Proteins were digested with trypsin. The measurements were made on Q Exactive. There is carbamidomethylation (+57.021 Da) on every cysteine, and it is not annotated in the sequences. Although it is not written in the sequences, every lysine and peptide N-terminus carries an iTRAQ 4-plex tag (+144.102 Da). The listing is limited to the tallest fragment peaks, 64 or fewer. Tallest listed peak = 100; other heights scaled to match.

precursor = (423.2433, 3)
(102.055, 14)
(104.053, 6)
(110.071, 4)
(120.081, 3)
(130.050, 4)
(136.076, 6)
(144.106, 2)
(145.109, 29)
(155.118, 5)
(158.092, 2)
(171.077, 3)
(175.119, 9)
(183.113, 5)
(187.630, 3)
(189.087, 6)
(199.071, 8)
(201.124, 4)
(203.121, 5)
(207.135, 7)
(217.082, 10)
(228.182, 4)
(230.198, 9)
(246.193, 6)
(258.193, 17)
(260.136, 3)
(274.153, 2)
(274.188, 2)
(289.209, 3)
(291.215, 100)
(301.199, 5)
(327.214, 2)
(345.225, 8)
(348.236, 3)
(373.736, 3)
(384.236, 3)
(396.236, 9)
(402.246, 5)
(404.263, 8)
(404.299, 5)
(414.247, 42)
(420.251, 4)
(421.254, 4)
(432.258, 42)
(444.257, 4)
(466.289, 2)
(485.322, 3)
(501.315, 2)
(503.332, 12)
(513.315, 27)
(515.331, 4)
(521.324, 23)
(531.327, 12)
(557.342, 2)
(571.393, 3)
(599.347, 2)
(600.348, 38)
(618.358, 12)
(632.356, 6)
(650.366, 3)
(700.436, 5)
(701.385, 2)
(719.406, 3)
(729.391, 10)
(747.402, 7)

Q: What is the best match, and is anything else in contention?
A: ISSVSEVMK - 99%

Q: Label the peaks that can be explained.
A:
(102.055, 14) immonium E
(104.053, 6) immonium M
(110.071, 4) ?
(120.081, 3) ?
(130.050, 4) ?
(136.076, 6) ?
(144.106, 2) ?
(145.109, 29) whole tag
(155.118, 5) ?
(158.092, 2) ?
(171.077, 3) ?
(175.119, 9) ?
(183.113, 5) ?
(187.630, 3) ?
(189.087, 6) internal-SE-CO
(199.071, 8) internal-SE-H2O
(201.124, 4) ?
(203.121, 5) y2-NH3(2+)
(207.135, 7) ?
(217.082, 10) internal-SE
(228.182, 4) ?
(230.198, 9) a1
(246.193, 6) ?
(258.193, 17) b1
(260.136, 3) ?
(274.153, 2) ?
(274.188, 2) y1-NH3
(289.209, 3) ?
(291.215, 100) y1
(301.199, 5) ?
(327.214, 2) b2-H2O
(345.225, 8) b2
(348.236, 3) ?
(373.736, 3) ?
(384.236, 3) ?
(396.236, 9) ?
(402.246, 5) ?
(404.263, 8) a3
(404.299, 5) ?
(414.247, 42) b3-H2O
(420.251, 4) ?
(421.254, 4) ?
(432.258, 42) b3
(444.257, 4) ?
(466.289, 2) ?
(485.322, 3) ?
(501.315, 2) ?
(503.332, 12) a4
(513.315, 27) b4-H2O
(515.331, 4) ?
(521.324, 23) y3
(531.327, 12) b4
(557.342, 2) ?
(571.393, 3) ?
(599.347, 2) ?
(600.348, 38) b5-H2O
(618.358, 12) b5
(632.356, 6) y4-H2O
(650.366, 3) y4
(700.436, 5) ?
(701.385, 2) ?
(719.406, 3) a6
(729.391, 10) b6-H2O
(747.402, 7) b6

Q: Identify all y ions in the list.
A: y1, y3 and y4.

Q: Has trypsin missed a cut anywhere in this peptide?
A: None were missed.

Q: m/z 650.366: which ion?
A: m/z 650.366, ion y4, the last 4 residues (EVMK), charge 1+.